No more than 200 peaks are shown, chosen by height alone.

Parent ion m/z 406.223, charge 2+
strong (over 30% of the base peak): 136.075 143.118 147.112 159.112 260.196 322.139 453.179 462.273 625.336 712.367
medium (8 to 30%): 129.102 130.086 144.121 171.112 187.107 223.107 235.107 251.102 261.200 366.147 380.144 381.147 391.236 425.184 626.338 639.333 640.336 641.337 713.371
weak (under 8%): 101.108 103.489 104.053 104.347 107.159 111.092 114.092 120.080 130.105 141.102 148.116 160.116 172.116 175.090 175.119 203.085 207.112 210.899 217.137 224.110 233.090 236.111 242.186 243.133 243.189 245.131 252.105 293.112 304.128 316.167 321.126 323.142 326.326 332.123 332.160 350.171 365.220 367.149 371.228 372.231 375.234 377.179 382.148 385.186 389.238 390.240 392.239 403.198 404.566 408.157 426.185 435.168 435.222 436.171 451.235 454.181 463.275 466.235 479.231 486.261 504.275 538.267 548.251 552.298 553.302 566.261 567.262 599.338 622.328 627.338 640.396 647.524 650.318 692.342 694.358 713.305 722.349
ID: VSYAMIK - 0.99
Chemical formula: C37H62N8O10S; Bond coverage: 6 of 6; Measured neutral mass: 810.431 Da
Peak annotations:
101.108,Imm-K
104.053,Imm-M
129.102,y1-H2O
130.086,y1-NH3
130.105,y1-H2O M+1
136.075,Imm-Y
147.112,y1
148.116,y1 M+1
159.112,a2
160.116,a2 M+1
175.090,internal-AM-CO
187.107,b2
203.085,internal-AM
207.112,internal-YA-CO
217.137,internal-MI-CO
223.107,internal-SY-CO
224.110,internal-SY-CO M+1
233.090,internal-SY-H2O
235.107,internal-YA
236.111,internal-YA M+1
242.186,y2-H2O
243.189,y2-H2O M+1
245.131,internal-MI
251.102,internal-SY
252.105,internal-SY M+1
260.196,y2
261.200,y2 M+1
304.128,internal-SYA-H2O
316.167,internal-AMI
322.139,internal-SYA
323.142,internal-SYA M+1
332.160,b3-H2O
350.171,b3
366.147,internal-YAM
367.149,internal-YAM M+1
391.236,y3
392.239,y3 M+1
403.198,b4-H2O
453.179,internal-SYAM
454.181,internal-SYAM M+1
462.273,y4
463.275,y4 M+1
479.231,internal-YAMI
625.336,y5
626.338,y5 M+1
627.338,y5 M+2
694.358,y6-H2O
712.367,y6
713.371,y6 M+1

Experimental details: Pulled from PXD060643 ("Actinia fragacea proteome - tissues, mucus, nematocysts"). Biological source: Actinia fragacea. Sample conditions: material: nematocysts; extract: SDT buffer protein extract, trypsin digest. Digestion: trypsin. Instrument: Q Exactive HF.